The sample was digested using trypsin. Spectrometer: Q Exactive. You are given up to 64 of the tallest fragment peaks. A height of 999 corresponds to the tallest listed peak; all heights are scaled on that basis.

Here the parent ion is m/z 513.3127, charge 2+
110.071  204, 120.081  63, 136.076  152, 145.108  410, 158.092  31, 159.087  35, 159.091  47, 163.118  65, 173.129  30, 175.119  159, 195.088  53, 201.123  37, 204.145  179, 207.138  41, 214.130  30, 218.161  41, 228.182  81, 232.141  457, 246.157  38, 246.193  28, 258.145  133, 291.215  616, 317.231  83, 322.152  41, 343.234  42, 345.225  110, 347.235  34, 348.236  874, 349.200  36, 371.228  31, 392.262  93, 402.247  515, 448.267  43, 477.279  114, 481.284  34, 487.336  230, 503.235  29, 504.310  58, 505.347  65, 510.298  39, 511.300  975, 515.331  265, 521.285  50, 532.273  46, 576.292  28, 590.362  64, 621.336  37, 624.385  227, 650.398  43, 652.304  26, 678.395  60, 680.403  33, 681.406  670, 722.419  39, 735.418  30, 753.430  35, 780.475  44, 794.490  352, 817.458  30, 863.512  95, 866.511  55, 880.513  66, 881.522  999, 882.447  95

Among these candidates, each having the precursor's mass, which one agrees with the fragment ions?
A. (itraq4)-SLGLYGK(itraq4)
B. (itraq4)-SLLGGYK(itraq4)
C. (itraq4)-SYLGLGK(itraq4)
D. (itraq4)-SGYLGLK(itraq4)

The answer is A, (itraq4)-SLGLYGK(itraq4).

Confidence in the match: almost certain, 99%
Peak identities:
  291.215 y(1)
  348.236 y(2)
  511.300 y(3)
  624.385 y(4)
  681.406 y(5)
  794.490 y(6)
  232.141 b(1)
  345.225 b(2)
  402.247 b(3)
  515.331 b(4)
  678.395 b(5)
  735.418 b(6)
  204.145 a(1)
  317.231 a(2)
  487.336 a(4)
  650.398 a(5)
  504.310 prec-H2O 2+
  136.076 Imm-Y
  145.108 tag ion